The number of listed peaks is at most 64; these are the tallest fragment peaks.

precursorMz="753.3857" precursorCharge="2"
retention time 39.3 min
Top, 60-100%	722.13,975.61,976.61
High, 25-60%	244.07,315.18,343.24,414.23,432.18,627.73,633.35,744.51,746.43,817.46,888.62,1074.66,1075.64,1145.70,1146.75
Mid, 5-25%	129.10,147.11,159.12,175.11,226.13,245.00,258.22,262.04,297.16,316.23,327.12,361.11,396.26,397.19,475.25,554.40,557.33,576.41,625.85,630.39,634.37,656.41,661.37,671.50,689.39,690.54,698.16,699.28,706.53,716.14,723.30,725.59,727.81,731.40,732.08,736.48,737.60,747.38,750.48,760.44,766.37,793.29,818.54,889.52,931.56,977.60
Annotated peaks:
y3 +PAK 315.18
y4 +C[Carbamidomethyl] 475.25
y5 +T 576.41
y6 +G 633.35
y7 +L 746.43
y8 +A 817.46
y9 +A 888.62
y10 +S 975.61
y11 +V 1074.66
y12 +A 1145.70
b2 +SS 175.11
b3 +S 262.04
b4 +V 361.11
b5 +A 432.18
b8 +VSA 689.39
b9 +A 760.44
y1-H2O 129.10
y3-H2O 297.16
b3-H2O 244.07
b4-H2O 343.24
b5-H2O 414.23
b8-H2O 671.50
y1 or a2 147.11
prec-H2O 2+ 744.51
y6 isotope 634.37
y7 isotope 747.38
y8 isotope 818.54
y10 isotope 976.61
y11 isotope 1075.64
y12 isotope 1146.75
Peptide: SSSVAVSAALGTC[Carbamidomethyl]PAK
ID confidence: confident
Next best: n/a
Chemical formula: C62H108N18O23S; Calculated monoisotopic mass: 1504.7555 Da; Mass error: +0.9 ppm; Cleavages seen: 12 of 15; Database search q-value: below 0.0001; Protein: Centrosomal protein of 44 kDa (TGME49_313790, S8G2T0); Protein positions: 390-405; Taxon: Toxoplasma gondii; Neutral mass: 1504.757 Da; Residues the ladder does not order: P14-K16

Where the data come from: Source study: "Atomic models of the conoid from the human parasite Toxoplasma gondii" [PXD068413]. Sample from Toxoplasma gondii. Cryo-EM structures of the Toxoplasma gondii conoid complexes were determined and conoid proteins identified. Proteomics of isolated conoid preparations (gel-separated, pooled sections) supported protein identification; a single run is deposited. Digest: trypsin. Acquisition instrument: Orbitrap Eclipse. The fragment scans are low resolution (about ±0.5 m/z).